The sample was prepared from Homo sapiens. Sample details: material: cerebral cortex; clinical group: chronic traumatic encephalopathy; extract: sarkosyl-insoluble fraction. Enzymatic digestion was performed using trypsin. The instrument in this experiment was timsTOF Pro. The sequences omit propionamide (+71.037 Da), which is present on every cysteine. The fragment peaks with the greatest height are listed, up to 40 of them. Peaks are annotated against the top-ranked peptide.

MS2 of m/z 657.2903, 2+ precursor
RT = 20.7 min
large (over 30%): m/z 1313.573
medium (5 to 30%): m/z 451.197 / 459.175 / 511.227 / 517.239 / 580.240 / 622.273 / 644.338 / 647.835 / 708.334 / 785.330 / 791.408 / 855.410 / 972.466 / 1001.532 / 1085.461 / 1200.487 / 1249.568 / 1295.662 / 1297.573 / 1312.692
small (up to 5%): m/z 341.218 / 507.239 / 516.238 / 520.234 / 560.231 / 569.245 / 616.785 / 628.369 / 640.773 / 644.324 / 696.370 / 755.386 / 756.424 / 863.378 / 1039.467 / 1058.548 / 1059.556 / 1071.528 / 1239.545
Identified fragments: y3 at 451.20 | y4 at 580.24 | y5 at 708.33 | y6 at 855.41 | y8 at 1085.46 | y9 at 1200.49 | b4 at 459.18 | b7 at 863.38 | y5-CH4SO at 644.34 | y6-CH4SO at 791.41 | parent at 1313.57
Leading candidate: LDDDFKEM(+15.99)ER (confidence 99%)
Modified residues: oxidation on M8; Chemical formula: C54H84N14O22S; Precursor mass error: +4.2 ppm; Share of listed intensity explained: 51%; Protein: Endophilin-A1 (SH3GL2, Q99962); Residues: 29-38; Organism: Homo sapiens; Order taken from the database: M8-R10